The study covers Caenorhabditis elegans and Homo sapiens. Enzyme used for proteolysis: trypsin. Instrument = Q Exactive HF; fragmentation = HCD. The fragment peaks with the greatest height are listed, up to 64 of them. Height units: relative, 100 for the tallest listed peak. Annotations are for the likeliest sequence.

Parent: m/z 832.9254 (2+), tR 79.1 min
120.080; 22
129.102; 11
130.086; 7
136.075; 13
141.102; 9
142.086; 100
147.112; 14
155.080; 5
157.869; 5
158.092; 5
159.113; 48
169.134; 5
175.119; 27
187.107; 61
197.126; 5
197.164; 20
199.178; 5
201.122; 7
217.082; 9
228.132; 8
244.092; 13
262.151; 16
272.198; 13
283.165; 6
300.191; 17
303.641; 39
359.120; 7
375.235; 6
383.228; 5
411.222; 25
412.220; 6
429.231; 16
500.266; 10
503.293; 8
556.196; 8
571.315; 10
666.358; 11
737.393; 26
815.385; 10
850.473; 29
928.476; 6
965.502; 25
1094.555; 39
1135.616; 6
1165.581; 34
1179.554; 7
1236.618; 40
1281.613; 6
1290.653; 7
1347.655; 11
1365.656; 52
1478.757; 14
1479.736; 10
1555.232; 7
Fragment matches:
  175.119 y1
  262.151 y2
  375.235 y3
  503.293 y4
  666.358 y5
  737.393 y6
  850.473 y7
  965.502 y8
  1094.555 y9
  1165.581 y10
  1236.618 y11
  1365.656 y12
  1478.757 y13
  300.191 b2
  429.231 b3
  500.266 b4
  571.315 b5
  815.385 b7
  928.476 b8
  158.092 y1-NH3
  1347.655 y12-H2O
  283.165 b2-NH3
  411.222 b3-H2O
  159.113 a1
  272.198 a2
  201.122 int(LS)
  136.075 immonium Y
Top candidate: K(+58.01)LEAAEDIAYQLSR 0.75